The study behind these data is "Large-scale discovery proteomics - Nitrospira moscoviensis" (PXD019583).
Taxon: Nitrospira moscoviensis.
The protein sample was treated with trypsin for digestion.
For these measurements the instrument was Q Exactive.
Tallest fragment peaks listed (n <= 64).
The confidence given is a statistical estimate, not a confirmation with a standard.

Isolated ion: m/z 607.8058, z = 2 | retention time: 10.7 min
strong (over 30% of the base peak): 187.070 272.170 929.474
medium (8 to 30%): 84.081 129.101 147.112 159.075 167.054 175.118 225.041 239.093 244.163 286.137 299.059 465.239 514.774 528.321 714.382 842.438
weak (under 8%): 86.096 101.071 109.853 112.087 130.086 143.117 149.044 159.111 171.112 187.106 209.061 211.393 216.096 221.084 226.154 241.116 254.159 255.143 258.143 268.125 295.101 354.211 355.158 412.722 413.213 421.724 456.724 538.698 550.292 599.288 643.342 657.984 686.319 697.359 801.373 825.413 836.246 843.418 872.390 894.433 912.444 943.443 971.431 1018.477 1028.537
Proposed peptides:
  DAVSQADRQPK | 0.99
Modified residues: none
Molecular formula: C49H83N17O19
Mass error: -6.6 ppm
Bonds covered: 9 of 10
Protein's organism: Nitrospira moscoviensis
Residues whose order the peaks leave open: R8-Q9
Explained peaks: 147.112 (y1); 244.163 (y2); 528.321 (y4); 643.342 (y5); 714.382 (y6); 842.438 (y7); 421.724 (y7++); 929.474 (y8); 465.239 (y8++); 1028.537 (y9); 514.774 (y9++); 550.292 (y10++); 187.070 (b2); 286.137 (b3); 129.101 (y1-H2O); 130.086 (y1-NH3); 226.154 (y2-H2O); 354.211 (y3-H2O); 697.359 (y6-NH3); 825.413 (y7-NH3); 412.722 (y7-H2O++); 413.213 (y7-NH3++); 912.444 (y8-NH3); 456.724 (y8-NH3++); 268.125 (b3-H2O); 355.158 (b4-H2O); 159.075 (a2); 258.143 (a3); 599.288 (precursor-NH3++); 143.117 (int(AV-CO)); 159.111 (int(VS-CO)); 171.112 (int(AV)); 187.106 (int(VS)); 216.096 (int(SQ)); 84.081 (K-NH3 immonium); 101.071 (Q immonium); 112.087 (R-NH3 immonium)